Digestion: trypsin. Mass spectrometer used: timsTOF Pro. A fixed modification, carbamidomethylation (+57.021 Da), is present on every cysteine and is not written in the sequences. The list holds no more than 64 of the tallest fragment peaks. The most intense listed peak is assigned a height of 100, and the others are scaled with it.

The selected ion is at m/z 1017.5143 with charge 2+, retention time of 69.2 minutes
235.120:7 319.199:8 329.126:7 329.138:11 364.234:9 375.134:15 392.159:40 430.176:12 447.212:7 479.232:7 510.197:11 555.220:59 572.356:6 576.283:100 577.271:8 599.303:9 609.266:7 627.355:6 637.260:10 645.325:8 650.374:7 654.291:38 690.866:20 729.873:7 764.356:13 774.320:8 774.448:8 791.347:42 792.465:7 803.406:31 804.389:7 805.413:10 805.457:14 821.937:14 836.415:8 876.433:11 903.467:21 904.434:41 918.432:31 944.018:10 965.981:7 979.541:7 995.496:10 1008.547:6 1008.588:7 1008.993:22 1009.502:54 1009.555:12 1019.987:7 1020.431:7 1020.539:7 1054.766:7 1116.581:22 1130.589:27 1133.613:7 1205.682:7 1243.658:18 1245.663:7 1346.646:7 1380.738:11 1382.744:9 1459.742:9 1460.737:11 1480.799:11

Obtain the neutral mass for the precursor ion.
It is 2033.014 Da, since (m/z − 1.00728) × 2 gives that value.

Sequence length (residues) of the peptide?
The peptide is 17 residues long.

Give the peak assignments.
y_3 at 319.199 | y_4 at 479.232 | y_5 at 576.283 | y_7 at 803.406 | y_8 at 918.432 | y_10 at 1130.589 | y_11 at 1243.658 | y_12 at 1380.738 | y_12^2 at 690.866 | y_14^2 at 821.937 | y_15^2 at 903.467 | b_3 at 392.159 | b_4 at 555.220 | b_5 at 654.291 | b_6 at 791.347 | b_7 at 904.434 | b_9 at 1116.581 | b_12^2 at 729.873 | b_3-NH3 at 375.134 | b_5-NH3 at 637.260 | b_6-NH3 at 774.320 | a_7 at 876.433 | parent-NH3^2 at 1008.993 | int. PCA at 329.126 | int. HLL at 364.234 | int. PCAT at 430.176

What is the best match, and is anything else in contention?
* NNYYVHLLVDNLPCATK | very strong, 99%

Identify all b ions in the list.
b3, b4, b5, b6, b7, b9 and b12.